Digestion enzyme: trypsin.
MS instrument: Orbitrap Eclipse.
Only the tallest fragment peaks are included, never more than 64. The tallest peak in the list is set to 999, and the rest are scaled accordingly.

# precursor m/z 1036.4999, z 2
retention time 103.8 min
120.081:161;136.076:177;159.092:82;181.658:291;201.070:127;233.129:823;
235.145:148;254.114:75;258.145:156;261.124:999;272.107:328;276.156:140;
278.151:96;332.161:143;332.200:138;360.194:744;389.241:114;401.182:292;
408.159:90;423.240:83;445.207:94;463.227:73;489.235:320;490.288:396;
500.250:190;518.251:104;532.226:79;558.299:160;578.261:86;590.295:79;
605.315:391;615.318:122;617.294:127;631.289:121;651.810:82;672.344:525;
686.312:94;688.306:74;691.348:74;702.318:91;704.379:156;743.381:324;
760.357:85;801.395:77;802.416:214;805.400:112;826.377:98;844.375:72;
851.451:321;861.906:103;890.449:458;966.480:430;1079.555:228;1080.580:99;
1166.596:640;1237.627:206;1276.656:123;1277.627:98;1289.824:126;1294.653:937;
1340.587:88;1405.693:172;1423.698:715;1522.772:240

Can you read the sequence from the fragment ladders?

At charge 2+, a precursor m/z of 1036.4999 gives a neutral mass of 2070.985 Da.

y series, read from the C-terminus, beginning at water plus a proton (19.018):
y2 276.156: +257.138 = tentatively E + K, or R + T, order unknown
y3 389.241: +113.085 = L/I
y4 490.288: +101.047 = T
y5 605.315: +115.027 = D
y6 704.379: +99.064 = V
y7 851.451: +147.072 = F
y8 966.480: +115.029 = D
y9 1079.555: +113.075 = L/I
y10 1166.596: +87.041 = S
y11 1237.627: +71.031 = A
y12 1294.653: +57.026 = G
y13 1423.698: +129.045 = E
y14 1522.772: +99.074 = V
Difference between MH+ and the last y ion: 549.22 = an unresolved gap

What the steps support is [gap 549.22]VEGASLDFVDTL[gap 257.138]; they leave the rest open. Any L could be I.

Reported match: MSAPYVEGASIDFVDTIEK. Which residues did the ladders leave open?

The gap of 549.22 is MSAPY, calculated 549.226.
The gap of 257.138 is EK, calculated 257.138.
The peptide's calculated mass is 2070.982 Da.

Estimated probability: 0.99
Identified fragments:
imm(F) 120.081
imm(Y) 136.076
b2-H2O+ 201.070
internal PY-CO 233.129
y2-H2O+ 258.145
internal PY 261.124
b3-H2O+ 272.107
y2+ 276.156
internal APY 332.161
internal PYV 360.194
y3+ 389.241
internal PYVE 489.235
y4+ 490.288
b5-H2O+ 532.226
y5+ 605.315
internal PYVEGA 617.294
b6-H2O+ 631.289
y6+ 704.379
y7+ 851.451
y8+ 966.480
y9+ 1079.555
y10+ 1166.596
y11+ 1237.627
y12-H2O+ 1276.656
y12-NH3+ 1277.627
y12+ 1294.653
y13-H2O+ 1405.693
y13+ 1423.698
y14+ 1522.772